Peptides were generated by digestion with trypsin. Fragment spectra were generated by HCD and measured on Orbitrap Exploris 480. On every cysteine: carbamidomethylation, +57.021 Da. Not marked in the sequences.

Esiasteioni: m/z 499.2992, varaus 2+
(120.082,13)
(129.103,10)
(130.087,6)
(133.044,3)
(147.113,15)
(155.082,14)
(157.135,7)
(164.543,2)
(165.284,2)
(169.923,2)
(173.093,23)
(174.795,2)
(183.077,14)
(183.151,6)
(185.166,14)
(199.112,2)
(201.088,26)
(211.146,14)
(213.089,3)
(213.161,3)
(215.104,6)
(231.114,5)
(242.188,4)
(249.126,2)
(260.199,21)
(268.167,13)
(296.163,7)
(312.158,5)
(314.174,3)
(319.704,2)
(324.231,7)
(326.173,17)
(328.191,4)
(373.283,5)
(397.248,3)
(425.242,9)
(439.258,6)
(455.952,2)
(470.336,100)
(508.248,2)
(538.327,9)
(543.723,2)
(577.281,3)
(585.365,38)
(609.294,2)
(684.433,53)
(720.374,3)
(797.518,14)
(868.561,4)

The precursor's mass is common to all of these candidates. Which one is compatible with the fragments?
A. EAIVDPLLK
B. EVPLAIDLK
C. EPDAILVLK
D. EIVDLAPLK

The peptide is EAIVDPLLK (A).

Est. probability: 99%
Identified fragments:
129.103 y1-H2O
130.087 y1-NH3
147.113 y1
173.093 a2
183.077 b2-H2O
183.151 int(PL-CO)
185.166 int(IV-CO)
201.088 b2
211.146 int(PL)
213.089 int(DP)
213.161 int(IV)
215.104 int(VD)
242.188 y2-H2O
260.199 y2
296.163 b3-H2O
312.158 int(VDP)
314.174 b3
324.231 int(PLL)
326.173 int(DPL)
328.191 int(IVD)
373.283 y3
425.242 int(IVDP)
439.258 int(DPLL)
470.336 y4
585.365 y5
684.433 y6
797.518 y7
868.561 y8